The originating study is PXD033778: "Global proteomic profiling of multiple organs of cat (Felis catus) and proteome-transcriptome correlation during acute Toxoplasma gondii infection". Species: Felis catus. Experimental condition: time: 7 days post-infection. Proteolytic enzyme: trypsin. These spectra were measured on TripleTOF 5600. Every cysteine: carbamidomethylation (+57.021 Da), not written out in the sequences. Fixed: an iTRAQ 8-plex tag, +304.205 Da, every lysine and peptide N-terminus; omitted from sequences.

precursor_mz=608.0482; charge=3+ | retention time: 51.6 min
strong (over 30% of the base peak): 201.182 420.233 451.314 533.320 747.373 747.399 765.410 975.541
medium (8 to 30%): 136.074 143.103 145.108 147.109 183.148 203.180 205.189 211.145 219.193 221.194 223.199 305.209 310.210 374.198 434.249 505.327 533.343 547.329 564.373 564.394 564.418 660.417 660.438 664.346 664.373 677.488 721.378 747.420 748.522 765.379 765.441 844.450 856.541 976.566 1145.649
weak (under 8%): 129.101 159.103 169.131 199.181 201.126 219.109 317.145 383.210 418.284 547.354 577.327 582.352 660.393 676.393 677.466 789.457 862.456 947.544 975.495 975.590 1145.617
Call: DIMTPLVALLK (near certain)
Formula: C70[13C]14H148N18[15N]2O21S
Calculated mass: 1821.1259 Da
Precursor mass error: -1.7 ppm
Explained intensity: 51%
Bonds covered: 10 of 10
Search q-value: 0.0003
Protein match: SYO1-like TPR repeats domain-containing protein (HEATR3, A0ABI7W7S6)
Location: 120-130
Protein's organism: Felis catus
Fragment matches: 183.15: internal-PL-CO, 211.15: internal-PL, 305.21: cleaved tag, 310.21: internal-PLV, 420.23: b1, 451.31: y1, 505.33: a2, 533.32: b2, 564.39: y2, 664.37: b3, 677.49: y3, 747.40: b4-H2O, 748.52: y4, 765.41: b4, 844.45: b5-H2O, 862.46: b5, 947.54: a6, 975.54: b6, 1145.65: b8